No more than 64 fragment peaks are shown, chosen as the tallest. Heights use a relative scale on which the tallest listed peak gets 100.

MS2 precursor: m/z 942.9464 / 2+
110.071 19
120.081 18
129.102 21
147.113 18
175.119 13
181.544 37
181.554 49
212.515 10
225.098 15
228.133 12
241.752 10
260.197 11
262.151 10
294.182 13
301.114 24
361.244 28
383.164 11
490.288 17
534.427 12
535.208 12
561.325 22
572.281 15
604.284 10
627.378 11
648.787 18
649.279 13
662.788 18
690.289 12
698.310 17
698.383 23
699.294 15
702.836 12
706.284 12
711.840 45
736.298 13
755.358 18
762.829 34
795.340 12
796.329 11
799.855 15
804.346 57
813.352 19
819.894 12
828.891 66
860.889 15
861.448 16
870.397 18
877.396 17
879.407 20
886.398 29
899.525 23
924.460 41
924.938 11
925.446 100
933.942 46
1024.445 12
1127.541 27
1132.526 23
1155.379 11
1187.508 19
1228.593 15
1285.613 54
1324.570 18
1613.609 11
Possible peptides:
* LN[Deamidated]FSHGTHEYHAETIK 99%
Formula: C84H121N23O27 | Bond coverage: 14 of 15 | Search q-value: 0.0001 | Protein's organism: Homo sapiens | Measured neutral mass: 1883.878 Da
Marked peaks: imm H = 110.071, imm F = 120.081, y1-H2O = 129.102, y1 = 147.113, internal SH = 225.098, y2 = 260.197, y3 = 361.244, internal SHGT = 383.164, y4 = 490.288, y5 = 561.325, b11 2+ = 662.788, b12 2+ = 698.310, y6 = 698.383, y12-H2O 2+ = 702.836, y12 2+ = 711.840, y13 2+ = 755.358, b13 2+ = 762.829, b14-H2O 2+ = 804.346, b14 2+ = 813.352, y14-H2O 2+ = 819.894, y14 2+ = 828.891, b15-H2O 2+ = 860.889, y7 = 861.448, b8-H2O = 877.396, y15 2+ = 886.398, p-H2O 2+ = 933.942, b9 = 1024.445, y9 = 1127.541, b10 = 1187.508, y10 = 1228.593, y11 = 1285.613, b11 = 1324.570

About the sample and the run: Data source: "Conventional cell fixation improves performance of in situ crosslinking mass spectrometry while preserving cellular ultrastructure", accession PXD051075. The study covers Escherichia coli and Homo sapiens. Sample conditions: strain: A549; material: cells; treatment: no fixation; dose: 1 mM labeling reagent; time: 30 min labeling; medium: Ham's F-12K with 10% FBS. Digestion of the proteins employed trypsin. Spectra were acquired by HCD fragmentation; the instrument was Orbitrap Eclipse.